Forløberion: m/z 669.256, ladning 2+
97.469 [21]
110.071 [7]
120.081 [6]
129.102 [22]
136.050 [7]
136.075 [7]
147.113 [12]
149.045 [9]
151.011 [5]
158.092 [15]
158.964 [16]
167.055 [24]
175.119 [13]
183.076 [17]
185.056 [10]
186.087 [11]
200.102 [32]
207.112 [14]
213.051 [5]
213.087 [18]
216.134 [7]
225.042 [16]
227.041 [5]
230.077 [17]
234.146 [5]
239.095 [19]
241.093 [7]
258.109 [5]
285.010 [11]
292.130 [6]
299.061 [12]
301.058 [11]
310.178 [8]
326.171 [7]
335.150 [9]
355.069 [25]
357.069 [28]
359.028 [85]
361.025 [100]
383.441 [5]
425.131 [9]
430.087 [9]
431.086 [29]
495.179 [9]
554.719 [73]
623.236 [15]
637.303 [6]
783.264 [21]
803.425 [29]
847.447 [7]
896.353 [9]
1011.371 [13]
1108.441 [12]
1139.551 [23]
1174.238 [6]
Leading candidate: DNPDLC[+57.0215]QC[+57.0215]C[+57.0215]R (near certain)
Modifications: carbamidomethylation on C6, carbamidomethylation on C8 and carbamidomethylation on C9; Chemical formula: C49H80N18O20S3; Calculated mass: 1336.4958 Da; Explained intensity: 25%; Backbone bonds with an ion: 8 of 9; From protein: Natural cytotoxicity triggering receptor 3 ligand 1 (NCR3LG1, Q68D85); Taxon: Homo sapiens; Precursor neutral mass: 1336.497 Da; Residues the ladder does not order: D1-N2
Explained peaks:
y1+	175.119
y2+	335.150
y3+	495.179
y4+	623.236
y5+	783.264
y6+	896.353
y7+	1011.371
y8+	1108.441
y8++	554.719
b2+	230.077
y1-NH3+	158.092
b2-NH3+	213.051
b4-NH3+	425.131
int PDL	326.171

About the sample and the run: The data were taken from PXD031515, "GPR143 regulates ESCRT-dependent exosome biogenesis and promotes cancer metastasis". Sample: Homo sapiens. Tandem mass spectra were obtained on Q Exactive.